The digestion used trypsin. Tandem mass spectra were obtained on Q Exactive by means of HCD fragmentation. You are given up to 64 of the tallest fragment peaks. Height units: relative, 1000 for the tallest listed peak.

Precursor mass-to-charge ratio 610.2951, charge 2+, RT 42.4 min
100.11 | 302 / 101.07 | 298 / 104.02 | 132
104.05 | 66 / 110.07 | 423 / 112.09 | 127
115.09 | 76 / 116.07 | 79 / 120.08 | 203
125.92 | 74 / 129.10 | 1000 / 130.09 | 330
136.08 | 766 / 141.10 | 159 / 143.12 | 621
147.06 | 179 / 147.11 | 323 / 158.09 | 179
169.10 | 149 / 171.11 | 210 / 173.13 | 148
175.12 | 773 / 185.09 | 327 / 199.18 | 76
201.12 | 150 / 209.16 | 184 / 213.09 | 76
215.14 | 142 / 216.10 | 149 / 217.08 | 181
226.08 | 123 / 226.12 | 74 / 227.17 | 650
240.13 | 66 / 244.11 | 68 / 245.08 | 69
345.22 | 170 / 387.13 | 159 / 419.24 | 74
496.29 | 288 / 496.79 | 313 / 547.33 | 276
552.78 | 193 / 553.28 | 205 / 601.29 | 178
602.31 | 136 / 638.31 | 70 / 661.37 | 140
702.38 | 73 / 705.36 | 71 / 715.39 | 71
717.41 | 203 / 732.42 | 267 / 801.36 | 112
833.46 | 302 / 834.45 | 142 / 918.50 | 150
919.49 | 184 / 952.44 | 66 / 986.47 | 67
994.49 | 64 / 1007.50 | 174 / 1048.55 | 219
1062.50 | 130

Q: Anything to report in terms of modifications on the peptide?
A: Yes, it carries propionamide on C3.

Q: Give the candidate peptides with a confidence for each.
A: DPC(+71.04)TANPFRK
Certainty: 90%

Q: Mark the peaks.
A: 147.11 y1, 547.33 y4, 661.37 y5, 732.42 y6, 833.46 y7, 1007.50 y8, 552.78 y9^2+, 213.09 b2, 387.13 b3, 129.10 y1-H2O, 130.09 y1-NH3, 715.39 y6-NH3, 185.09 a2, 601.29 precursor-H2O^2+, 112.09 imm(R-NH3), 120.08 imm(F), 553.28 y9^2+ iso1

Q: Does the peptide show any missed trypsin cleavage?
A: 1 missed, following R9.